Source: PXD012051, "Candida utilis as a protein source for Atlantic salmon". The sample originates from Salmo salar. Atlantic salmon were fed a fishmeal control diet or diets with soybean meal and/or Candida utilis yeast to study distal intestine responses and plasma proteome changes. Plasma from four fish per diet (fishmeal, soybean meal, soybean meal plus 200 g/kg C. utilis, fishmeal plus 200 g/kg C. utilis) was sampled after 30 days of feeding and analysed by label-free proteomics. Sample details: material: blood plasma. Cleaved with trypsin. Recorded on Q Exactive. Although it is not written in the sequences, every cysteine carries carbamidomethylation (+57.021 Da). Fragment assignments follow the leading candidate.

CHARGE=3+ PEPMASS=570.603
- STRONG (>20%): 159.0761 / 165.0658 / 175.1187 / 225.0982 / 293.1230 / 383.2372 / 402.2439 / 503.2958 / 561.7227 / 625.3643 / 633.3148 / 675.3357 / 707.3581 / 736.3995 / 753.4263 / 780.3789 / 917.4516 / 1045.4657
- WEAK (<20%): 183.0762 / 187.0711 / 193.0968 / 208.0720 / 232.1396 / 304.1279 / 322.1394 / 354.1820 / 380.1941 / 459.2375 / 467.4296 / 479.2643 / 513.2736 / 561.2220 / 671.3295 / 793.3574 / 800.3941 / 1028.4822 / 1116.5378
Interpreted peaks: 175.1187: y1, 402.2439: y3, 633.3148: y5, 780.3789: y6, 917.4516: y7, 1116.5378: y9, 671.3295: y11(2+), 225.0982: b2, 793.3574: b8, 1028.4822: y8-NH3
Possible sequences:
#1 SHSGPQAQHFACINR (almost certain, 99%)
Calculated monoisotopic mass: 1708.7852 Da
Share of listed intensity explained: 35%
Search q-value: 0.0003
Protein's organism: Salmo salar
Order not fixed by the main ion series: S1-H2, S3-G4, P5-Q6, A7-Q8, A11-C12, I13-N14